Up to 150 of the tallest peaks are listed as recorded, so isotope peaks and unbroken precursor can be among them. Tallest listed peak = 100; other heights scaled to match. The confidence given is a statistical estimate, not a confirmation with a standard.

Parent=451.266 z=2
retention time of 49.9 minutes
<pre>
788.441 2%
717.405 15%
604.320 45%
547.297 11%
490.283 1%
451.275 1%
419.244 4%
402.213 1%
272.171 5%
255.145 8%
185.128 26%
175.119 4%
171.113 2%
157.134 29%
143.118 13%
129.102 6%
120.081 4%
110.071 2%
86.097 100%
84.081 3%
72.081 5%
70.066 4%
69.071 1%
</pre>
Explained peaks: y1 175.119 | y2 272.171 | y3 419.244 | y4 490.283 | y5 547.297 | y6 604.320 | y7 717.405 | y8 788.441 | b2 185.128 | y2-NH3 255.145 | y3-NH3 402.213 | a2 157.134 | int. IG-CO 143.118 | int. IG 171.113 | immonium P 70.066 | immonium L/I 86.097 | immonium F 120.081
Call: LAIGGAFPR
Reliability: 99%
Other candidates: n/a
Elemental formula: C42H68N12O10; Explained intensity: 94%; Bond coverage: 8 of 8; Precursor neutral mass: 900.517 Da; Order not fixed by the main ion series: none

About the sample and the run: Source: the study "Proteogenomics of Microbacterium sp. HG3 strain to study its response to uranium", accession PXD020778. Source species: Microbacterium sp. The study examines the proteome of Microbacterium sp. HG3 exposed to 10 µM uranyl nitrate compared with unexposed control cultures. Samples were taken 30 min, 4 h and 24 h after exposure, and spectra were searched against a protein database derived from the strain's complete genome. Recorded for this sample: strain: HG3. The protease used was trypsin. Spectra were acquired on Q Exactive HF.